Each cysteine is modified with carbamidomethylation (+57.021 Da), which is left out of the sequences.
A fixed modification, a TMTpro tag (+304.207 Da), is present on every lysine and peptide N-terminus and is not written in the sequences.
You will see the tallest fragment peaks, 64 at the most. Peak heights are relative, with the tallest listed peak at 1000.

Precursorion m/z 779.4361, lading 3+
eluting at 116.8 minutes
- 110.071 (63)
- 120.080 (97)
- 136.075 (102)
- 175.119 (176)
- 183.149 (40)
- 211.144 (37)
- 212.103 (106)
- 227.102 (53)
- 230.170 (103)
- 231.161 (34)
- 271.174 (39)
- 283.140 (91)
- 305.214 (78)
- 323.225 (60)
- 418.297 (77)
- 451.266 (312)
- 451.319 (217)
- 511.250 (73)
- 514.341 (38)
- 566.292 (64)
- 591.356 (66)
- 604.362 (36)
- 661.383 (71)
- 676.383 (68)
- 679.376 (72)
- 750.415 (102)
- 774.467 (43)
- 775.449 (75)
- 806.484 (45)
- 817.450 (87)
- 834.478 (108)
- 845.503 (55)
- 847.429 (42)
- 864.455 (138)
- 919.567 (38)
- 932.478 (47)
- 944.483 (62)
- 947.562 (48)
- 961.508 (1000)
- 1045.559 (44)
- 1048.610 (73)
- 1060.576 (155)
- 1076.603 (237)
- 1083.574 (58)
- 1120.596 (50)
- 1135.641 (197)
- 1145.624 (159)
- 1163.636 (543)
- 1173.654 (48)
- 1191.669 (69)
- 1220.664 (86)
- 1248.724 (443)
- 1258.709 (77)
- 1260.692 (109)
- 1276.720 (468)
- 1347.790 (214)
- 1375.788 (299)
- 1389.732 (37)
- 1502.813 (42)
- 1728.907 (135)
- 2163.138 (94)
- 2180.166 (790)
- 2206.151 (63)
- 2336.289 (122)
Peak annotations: 175.12 y(1) | 451.27 y(3) | 566.29 y(4) | 679.38 y(5) | 750.42 y(6) | 864.46 y(7) | 961.51 y(8) | 1060.58 y(9) | 1173.65 y(10) | 1260.69 y(11) | 1389.73 y(12) | 1502.81 y(13) | 1728.91 y(15) | 231.16 b(1) 2+ | 834.48 b(4) | 947.56 b(5) | 1076.60 b(6) | 1163.64 b(7) | 1276.72 b(8) | 1375.79 b(9) | 271.17 y(2)-NH3 | 847.43 y(7)-NH3 | 944.48 y(8)-NH3 | 591.36 b(2)-NH3 | 817.45 b(4)-NH3 | 1145.62 b(7)-H2O | 1258.71 b(8)-H2O | 806.48 a(4) | 919.57 a(5) | 1048.61 a(6) | 1135.64 a(7) | 1248.72 a(8) | 1347.79 a(9) | 2336.29 p | 212.10 PN internal | 227.10 PE internal | 283.14 PNA internal | 511.25 PNALD internal | 120.08 imm. F | 136.08 imm. Y | 305.21 intact tag
First choice: RFPELESLVPNALDYIR (secure)
Mods: only the fixed ones; Formula: C101[13C]7H171N25[15N]2O30; Matched intensity: 74%; Backbone bonds with an ion: 14 of 16; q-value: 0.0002; From protein: U4/U6 small nuclear ribonucleoprotein Prp31 (Prpf31, Q8CCF0); Precursor neutral mass: 2335.286 Da; Stretches of unproven order: P3-E4, Y15-I16

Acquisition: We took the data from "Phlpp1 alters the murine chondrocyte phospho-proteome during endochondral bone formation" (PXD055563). Source organism: Mus musculus. Sample conditions: material: chondrocytes; extract: total protein (unenriched); fraction: 01. Proteolysis was carried out with trypsin. The instrument in this experiment was Orbitrap Fusion Lumos.